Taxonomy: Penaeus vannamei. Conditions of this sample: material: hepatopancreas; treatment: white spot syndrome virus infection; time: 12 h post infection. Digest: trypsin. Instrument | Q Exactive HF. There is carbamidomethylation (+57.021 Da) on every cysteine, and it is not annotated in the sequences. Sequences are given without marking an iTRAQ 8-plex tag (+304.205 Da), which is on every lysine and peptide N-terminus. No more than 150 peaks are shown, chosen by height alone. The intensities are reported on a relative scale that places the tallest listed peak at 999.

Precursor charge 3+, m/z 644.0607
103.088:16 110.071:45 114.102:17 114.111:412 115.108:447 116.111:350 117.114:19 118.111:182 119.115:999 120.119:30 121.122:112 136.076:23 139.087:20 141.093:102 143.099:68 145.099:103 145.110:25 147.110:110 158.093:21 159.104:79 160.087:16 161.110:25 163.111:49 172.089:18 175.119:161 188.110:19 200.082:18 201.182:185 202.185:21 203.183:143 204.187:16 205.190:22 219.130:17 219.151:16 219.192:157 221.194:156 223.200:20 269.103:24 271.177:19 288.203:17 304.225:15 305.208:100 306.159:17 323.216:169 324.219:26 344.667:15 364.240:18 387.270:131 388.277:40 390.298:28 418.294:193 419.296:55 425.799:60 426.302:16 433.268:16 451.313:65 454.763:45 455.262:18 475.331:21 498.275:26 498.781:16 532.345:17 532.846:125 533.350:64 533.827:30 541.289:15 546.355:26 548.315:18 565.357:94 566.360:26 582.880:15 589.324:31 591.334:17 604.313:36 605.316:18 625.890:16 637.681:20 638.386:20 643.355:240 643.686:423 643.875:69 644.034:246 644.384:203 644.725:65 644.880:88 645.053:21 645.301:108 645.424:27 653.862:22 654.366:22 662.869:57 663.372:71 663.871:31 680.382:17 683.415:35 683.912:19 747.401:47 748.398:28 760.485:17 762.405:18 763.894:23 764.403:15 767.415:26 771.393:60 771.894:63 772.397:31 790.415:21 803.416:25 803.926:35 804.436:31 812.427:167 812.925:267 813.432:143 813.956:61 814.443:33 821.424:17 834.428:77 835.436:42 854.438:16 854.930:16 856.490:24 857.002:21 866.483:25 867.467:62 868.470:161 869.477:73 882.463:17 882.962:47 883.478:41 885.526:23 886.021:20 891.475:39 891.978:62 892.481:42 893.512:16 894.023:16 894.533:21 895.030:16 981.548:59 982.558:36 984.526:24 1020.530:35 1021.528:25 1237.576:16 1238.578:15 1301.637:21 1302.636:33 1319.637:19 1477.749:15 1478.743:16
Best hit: IKVDVSN[Deamidated]NK
Est. probability: 99%
Competing matches: none found
Mods: deamidation on N7 | Elemental formula: C64[13C]21H148N21[15N]3O25 | Explained intensity: 36% | Cleavages seen: 8 of 8 | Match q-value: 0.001 | Neutral mass: 1929.160 Da | Stretches of unproven order: none
Fragment annotation:
| m/z | ion |
|---|---|
| 451.313 | y1 |
| 565.357 | y2 |
| 680.382 | y3 |
| 767.415 | y4 |
| 866.483 | y5 |
| 418.294 | b1 |
| 425.799 | b2 2+ |
| 475.331 | b3 2+ |
| 532.846 | b4 2+ |
| 625.890 | b6 2+ |
| 683.415 | b7 2+ |
| 390.298 | a1 |
| 638.386 | precursor-NH3 3+ |
| 305.208 | cleaved tag |
| 114.102 | reporter ion |
| 114.111 | reporter ion |
| 115.108 | reporter ion |
| 116.111 | reporter ion |
| 117.114 | reporter ion |
| 118.111 | reporter ion |
| 119.115 | reporter ion |
| 120.119 | reporter ion |
| 121.122 | reporter ion |
| 419.296 | b1 M+1 |
| 426.302 | b2 2+ M+1 |
| 533.350 | b4 2+ M+1 |
| 566.360 | y2 M+1 |
| 683.912 | b7 2+ M+1 |